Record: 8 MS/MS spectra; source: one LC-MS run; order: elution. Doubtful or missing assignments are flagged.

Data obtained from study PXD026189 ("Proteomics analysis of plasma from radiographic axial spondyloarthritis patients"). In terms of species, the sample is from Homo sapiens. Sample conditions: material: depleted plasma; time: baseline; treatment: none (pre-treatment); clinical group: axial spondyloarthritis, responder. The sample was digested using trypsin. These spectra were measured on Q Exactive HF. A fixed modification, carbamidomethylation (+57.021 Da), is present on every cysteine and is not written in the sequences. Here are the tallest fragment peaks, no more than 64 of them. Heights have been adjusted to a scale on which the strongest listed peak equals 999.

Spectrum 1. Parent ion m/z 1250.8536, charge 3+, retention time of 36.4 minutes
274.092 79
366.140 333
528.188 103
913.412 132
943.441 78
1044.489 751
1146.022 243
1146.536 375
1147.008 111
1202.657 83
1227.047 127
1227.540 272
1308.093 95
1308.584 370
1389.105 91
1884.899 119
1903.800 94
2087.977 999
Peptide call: no confident match

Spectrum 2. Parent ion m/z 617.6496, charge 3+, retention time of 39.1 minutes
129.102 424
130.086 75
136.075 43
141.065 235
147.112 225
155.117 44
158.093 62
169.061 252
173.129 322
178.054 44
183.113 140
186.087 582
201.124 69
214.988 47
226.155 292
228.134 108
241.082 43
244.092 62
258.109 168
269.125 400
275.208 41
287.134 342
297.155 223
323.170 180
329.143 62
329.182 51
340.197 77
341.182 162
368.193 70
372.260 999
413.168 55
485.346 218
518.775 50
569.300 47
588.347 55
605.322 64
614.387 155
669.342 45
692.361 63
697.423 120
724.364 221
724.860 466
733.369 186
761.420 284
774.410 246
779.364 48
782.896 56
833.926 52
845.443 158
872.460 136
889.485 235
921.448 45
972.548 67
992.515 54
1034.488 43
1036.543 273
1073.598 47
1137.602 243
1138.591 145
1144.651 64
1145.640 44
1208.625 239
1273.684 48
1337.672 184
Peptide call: ANTVQEATFQM[Oxidation]ELPKK - 99%
Labelled peaks: y3 372.260, b2 186.087, y12-NH3^2 724.860, y1-H2O 129.102, b3-H2O 269.125, b3 287.134, internal TV-CO 173.129, internal PK 226.155, y6 761.420, y8 1036.543, b2-NH3 169.061, y9 1137.602, y10 1208.625, y7 889.485, y1 147.112, y12-H2O^2 724.364, y4 485.346, y12^2 733.369, y11 1337.672, internal QE 258.109, y5 614.387, internal TV-H2O 183.113, y7-NH3 872.460, y6-CH4SO 697.423, internal VQ 228.134, y1-NH3 130.086, b4-H2O 368.193, internal TV 201.124, y8-CH4SO 972.548, a2 158.093, internal QEA 329.143, y13^2 782.896, internal TVQ 329.182, y8^2 518.775, y9-CH4SO 1073.598, y9^2 569.300, y11^2 669.342, y2 275.208

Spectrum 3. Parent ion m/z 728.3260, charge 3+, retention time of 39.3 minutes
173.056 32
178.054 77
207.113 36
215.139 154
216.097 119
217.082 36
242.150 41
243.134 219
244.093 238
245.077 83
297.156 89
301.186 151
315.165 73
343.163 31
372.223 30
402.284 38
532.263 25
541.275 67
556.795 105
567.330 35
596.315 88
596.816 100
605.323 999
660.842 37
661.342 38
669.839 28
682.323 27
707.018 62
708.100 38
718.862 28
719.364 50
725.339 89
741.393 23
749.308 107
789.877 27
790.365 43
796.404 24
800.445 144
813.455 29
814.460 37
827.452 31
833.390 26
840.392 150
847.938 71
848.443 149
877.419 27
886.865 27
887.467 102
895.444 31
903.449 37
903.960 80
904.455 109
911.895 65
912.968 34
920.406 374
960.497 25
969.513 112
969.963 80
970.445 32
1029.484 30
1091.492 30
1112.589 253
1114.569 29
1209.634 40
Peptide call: no reliable match

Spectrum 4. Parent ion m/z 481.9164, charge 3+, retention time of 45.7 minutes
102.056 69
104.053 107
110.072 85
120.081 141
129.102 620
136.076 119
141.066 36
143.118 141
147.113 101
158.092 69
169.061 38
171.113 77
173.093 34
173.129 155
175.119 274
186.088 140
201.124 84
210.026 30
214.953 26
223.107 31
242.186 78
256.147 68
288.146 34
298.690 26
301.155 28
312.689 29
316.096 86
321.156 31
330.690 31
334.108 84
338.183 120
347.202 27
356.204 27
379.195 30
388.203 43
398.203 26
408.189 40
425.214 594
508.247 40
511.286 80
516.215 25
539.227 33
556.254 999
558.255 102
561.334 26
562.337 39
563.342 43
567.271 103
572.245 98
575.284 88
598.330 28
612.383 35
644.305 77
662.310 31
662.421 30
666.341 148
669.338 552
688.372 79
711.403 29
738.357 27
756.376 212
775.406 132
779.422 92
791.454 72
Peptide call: LKEGM[Oxidation]LSIMSYR - 98%
Labelled peaks: y4 556.254, y3 425.214, y5 669.338, y1 175.119, y6 756.376, internal LS-CO 173.129, b7 775.406, y2 338.183, imm. Y 136.076, imm. M 104.053, b5-NH3 558.255, b5 575.284, internal EGM[Oxidation]-H2O 316.096, internal EGM[Oxidation] 334.108, internal LS 201.124, b5-CH4SO 511.286, b6 688.372, b2 242.186, imm. E 102.056, y1-NH3 158.092, b7^2 388.203, y3-NH3 408.189, b5^2 288.146, y4-NH3 539.227, y2-NH3 321.156, b7-H2O^2 379.195, b7-CH4SO 711.403, y6-H2O 738.357

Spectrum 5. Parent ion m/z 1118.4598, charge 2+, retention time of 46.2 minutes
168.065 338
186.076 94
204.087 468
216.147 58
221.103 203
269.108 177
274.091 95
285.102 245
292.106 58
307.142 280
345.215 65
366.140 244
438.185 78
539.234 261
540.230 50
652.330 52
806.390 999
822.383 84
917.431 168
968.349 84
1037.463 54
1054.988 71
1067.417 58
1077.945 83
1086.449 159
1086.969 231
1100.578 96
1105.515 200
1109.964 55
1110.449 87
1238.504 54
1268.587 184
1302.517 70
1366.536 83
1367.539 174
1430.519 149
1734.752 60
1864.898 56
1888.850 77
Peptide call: MHSM[Oxidation]NGFM[Oxidation]YGNQPGLTMCK - 40% or M[Oxidation]HSM[Oxidation]NGFMYGNQPGLTMCK - 35% or M[Oxidation]HSMNGFM[Oxidation]YGNQPGLTMCK - 15%
Labelled peaks, assuming the first: y7 806.390, y2 307.142, y4 539.234, y10 1105.515, y11 1268.587, b2 269.108, y8-NH3 917.431, b12 1430.519, b8 968.349, b12-CH4SO 1366.536, y3 438.185, b16-CH4SO 1734.752, b9-CH4SO 1067.417, prec-NH3^2 1109.964

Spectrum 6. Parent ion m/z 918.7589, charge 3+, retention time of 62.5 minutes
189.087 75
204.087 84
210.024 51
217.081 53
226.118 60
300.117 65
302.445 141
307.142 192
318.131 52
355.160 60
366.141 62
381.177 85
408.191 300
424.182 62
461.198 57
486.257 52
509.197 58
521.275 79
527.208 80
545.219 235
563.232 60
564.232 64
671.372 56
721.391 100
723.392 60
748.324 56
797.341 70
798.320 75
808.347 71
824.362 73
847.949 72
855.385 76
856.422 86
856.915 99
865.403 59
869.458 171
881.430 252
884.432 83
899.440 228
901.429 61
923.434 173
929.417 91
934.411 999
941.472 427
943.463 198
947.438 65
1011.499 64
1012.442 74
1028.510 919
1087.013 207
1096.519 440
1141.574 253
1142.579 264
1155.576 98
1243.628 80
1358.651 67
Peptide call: not identified

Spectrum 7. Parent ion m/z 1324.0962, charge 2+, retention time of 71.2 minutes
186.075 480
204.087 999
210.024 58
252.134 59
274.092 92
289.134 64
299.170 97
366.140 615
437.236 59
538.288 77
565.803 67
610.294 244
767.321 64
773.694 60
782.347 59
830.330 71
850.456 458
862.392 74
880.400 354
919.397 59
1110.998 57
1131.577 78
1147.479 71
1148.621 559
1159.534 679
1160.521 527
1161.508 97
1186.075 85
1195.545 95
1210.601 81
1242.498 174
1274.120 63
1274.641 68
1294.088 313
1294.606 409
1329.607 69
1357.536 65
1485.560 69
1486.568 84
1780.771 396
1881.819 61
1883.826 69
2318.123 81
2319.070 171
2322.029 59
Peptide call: unassigned

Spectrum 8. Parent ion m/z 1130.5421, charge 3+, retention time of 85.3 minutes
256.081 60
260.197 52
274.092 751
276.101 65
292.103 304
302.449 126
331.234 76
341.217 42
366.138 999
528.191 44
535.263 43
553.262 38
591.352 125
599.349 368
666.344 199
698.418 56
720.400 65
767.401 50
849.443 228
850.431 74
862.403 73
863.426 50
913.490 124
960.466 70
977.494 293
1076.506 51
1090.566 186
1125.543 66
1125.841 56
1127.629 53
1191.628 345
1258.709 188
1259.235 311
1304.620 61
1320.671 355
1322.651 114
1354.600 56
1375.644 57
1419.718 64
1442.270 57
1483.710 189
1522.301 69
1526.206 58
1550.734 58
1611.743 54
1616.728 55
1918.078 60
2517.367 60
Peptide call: no peptide assigned